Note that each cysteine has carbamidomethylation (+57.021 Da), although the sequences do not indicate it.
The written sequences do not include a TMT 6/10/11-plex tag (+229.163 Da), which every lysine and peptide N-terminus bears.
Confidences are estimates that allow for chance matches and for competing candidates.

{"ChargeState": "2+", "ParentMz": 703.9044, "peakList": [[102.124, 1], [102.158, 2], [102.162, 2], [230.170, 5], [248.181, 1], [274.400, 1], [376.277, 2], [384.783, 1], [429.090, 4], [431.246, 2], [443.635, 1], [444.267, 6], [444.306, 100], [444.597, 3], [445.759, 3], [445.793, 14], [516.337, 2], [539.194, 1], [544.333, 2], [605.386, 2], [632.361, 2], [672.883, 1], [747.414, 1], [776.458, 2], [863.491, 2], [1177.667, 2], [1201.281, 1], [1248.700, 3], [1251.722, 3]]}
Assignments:
- 230.170: intact tag
- 376.277: y1
- 431.246: b3
- 516.337: a4
- 544.333: b4
- 605.386: y4
- 776.458: y6
- 863.491: y7
Likeliest peptide: GGSLSGNSAAK (strong, 90%)
Elemental formula: C53[13C]8H105N15[15N]2O20 | Calculated mass: 1405.7931 Da | Precursor error: +0.8 ppm | Explained intensity: 10% | Residues whose order the peaks leave open: G1-S3, G6-N7, S8-A10

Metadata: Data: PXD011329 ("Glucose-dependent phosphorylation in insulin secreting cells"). Sample source (organism): Rattus norvegicus. Experimental condition: strain: INS-1E; material: cell lysate; medium: Krebs-Ringer bicarbonate HEPES buffer; multiplexed conditions: high glucose 16.7 mM and low glucose 2.5 mM at 5, 30 and 60 min. Proteolysis: trypsin. Data were collected on LTQ Orbitrap Elite.